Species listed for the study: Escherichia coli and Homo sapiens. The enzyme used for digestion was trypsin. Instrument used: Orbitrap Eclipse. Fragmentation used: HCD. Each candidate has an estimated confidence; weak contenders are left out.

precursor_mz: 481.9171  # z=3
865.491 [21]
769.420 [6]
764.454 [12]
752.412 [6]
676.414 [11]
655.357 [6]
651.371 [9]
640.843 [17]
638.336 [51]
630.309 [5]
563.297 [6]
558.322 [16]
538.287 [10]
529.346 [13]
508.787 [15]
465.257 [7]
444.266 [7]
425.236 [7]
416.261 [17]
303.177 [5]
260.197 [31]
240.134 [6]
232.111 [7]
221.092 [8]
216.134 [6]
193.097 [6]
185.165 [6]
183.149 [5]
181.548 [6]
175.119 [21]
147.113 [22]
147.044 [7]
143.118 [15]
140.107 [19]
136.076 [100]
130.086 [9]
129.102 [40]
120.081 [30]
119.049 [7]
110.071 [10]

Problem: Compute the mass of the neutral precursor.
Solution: In daltons, 1442.729, from (m/z − 1.00728) × 3.

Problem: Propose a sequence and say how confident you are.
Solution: YGEDSKLIYDLK
Assignment confidence: 0.99

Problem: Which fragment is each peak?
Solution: 129.102 is y1-H2O+ | 130.086 is y1-NH3+ | 136.076 is imm. Y | 147.113 is y1+ | 193.097 is a2+ | 221.092 is b2+ | 260.197 is y2+ | 538.287 is y4+ | 640.843 is y11++ | 651.371 is y5+ | 764.454 is y6+

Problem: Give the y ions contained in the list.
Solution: y1, y2, y4, y5, y6 and y11.

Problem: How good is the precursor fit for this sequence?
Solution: From the calculated m/z, 481.9170, an error of +0.1 ppm follows.

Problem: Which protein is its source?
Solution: Histidine--tRNA ligase, cytoplasmic (HARS1, P12081, Homo sapiens), residues 107 to 118.

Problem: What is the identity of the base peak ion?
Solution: The annotation at m/z 136.076 is imm. Y, which stands for the immonium ion of tyrosine.